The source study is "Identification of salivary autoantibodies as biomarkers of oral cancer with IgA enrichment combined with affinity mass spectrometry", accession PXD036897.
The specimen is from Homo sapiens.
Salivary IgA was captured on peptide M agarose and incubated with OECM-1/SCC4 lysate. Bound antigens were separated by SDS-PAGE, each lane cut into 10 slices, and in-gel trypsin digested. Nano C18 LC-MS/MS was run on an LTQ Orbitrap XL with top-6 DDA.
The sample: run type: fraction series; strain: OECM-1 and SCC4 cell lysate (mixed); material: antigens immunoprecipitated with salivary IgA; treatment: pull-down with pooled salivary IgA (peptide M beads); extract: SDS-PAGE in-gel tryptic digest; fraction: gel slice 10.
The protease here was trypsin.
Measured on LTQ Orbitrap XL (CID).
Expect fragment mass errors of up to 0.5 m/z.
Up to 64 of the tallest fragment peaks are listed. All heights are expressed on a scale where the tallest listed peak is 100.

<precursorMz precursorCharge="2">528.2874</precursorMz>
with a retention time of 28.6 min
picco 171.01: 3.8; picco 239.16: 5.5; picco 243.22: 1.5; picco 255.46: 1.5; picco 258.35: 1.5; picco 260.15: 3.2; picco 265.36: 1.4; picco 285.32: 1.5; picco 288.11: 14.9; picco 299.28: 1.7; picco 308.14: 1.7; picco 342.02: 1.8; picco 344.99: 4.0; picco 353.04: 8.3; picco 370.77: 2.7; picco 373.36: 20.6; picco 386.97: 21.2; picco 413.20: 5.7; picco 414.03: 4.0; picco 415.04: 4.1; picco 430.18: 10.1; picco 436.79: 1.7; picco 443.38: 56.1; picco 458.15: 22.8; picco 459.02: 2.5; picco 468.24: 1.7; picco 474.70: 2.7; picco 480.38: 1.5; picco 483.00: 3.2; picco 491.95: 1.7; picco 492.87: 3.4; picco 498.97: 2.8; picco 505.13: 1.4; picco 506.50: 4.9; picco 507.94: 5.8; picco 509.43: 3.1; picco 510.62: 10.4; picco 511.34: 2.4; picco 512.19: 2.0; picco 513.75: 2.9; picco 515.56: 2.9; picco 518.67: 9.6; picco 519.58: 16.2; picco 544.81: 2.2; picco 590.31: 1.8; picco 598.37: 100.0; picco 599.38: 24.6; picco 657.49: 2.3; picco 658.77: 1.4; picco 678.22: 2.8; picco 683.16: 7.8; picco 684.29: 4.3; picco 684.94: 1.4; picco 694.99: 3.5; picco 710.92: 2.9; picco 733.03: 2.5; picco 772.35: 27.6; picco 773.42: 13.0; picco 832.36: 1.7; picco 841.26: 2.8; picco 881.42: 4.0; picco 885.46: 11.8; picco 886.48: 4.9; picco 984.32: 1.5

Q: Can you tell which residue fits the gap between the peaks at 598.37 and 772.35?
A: That is a gap of 173.98, so it matches cysteine (C) with propionamide (residue mass 174.05).

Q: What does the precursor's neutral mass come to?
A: The calculation (m/z − 1.00728) × 2 returns 1054.560 Da.

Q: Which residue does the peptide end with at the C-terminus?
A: Residue: arginine (R).

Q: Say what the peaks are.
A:
- 373.36: y3
- 598.37: y5
- 772.35: y6
- 386.97: y6^2
- 885.46: y7
- 443.38: y7^2
- 492.87: y8^2
- 171.01: b2
- 458.15: b4
- 683.16: b6
- 881.42: b8
- 430.18: a4
- 519.58: p-H2O^2
- 459.02: b4 iso1
- 599.38: y5 iso1
- 684.29: b6 iso1
- 773.42: y6 iso1
- 886.48: y7 iso1

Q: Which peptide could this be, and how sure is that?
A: AVLC(pam)PQPTR
Assignment confidence: 90%
Alternatives: none in contention

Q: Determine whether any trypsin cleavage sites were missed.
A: The peptide contains none.

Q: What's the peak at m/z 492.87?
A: m/z 492.87, ion y8^2, the last 8 residues (VLCPQPTR), charge 2+.

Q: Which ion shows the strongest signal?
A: m/z: 598.37 | Ion: y5 | Description: the last 5 residues (PQPTR), charge 1+